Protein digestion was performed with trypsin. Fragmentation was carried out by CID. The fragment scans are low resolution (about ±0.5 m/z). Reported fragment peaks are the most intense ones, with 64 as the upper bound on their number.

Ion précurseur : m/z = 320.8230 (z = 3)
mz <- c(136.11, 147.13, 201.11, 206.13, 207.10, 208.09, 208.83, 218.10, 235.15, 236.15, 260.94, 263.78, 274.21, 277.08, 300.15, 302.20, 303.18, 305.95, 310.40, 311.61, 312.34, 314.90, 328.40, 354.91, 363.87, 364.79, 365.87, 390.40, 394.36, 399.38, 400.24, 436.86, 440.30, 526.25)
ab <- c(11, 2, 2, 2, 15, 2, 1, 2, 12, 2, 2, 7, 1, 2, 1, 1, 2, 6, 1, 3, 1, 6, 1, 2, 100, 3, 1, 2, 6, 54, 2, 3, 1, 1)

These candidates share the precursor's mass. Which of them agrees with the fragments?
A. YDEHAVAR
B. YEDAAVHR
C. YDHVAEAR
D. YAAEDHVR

D = YAAEDHVR.

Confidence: 99%
Ion assignments: immonium Y (136.11) | y3++ (206.13) | a2 (207.10) | b2 (235.15) | y4++ (263.78) | b3 (305.95) | precursor-H2O+++ (314.90) | y6++ (363.87) | y7++ (399.38)